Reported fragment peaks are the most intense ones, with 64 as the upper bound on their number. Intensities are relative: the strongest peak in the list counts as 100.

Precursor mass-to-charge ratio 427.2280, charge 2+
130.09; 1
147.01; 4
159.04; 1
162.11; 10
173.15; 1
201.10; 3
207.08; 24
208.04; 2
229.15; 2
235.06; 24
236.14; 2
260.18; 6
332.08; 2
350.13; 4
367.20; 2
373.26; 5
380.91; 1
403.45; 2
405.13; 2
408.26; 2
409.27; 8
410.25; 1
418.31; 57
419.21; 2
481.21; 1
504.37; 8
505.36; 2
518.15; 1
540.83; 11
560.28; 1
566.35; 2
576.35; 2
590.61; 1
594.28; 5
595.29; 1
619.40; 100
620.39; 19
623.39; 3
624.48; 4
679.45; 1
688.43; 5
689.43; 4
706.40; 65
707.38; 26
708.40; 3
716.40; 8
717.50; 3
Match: FSDMLLK, probability 0.99
Formula: C39H64N8O11S | Theoretical neutral mass: 852.4415 Da | Precursor neutral mass: 852.441 Da | Order not shown by the fragments: none
Peaks accounted for:
  147.01 y1 +K
  260.18 y2 +L
  373.26 y3 +L
  504.37 y4 +M
  619.40 y5 +D
  706.40 y6 +S
  235.06 b2 +FS
  350.13 b3 +D
  594.28 b5 +ML
  707.38 b6 +L
  688.43 y6-H2O
  332.08 b3-H2O
  207.08 a2
  418.31 prec-H2O++
  505.36 y4 isotope
  595.29 b5 isotope
  620.39 y5 isotope
  708.40 b6 isotope

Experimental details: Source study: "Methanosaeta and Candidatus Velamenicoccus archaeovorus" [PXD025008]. The sample: run type: fraction series; organism: Methanosaeta and Candidatus Velamenicoccus archaeovorus (enrichment culture); material: cells; medium: methanogenic medium with limonene as carbon source; extract: 10 000 S pellet (10kS cells); fraction: gel slice 01. Proteins were subjected to digestion with trypsin. MS2 spectra: CID, acquired on LTQ Orbitrap Velos. Fragments were measured at unit resolution, so match them within 0.5 m/z.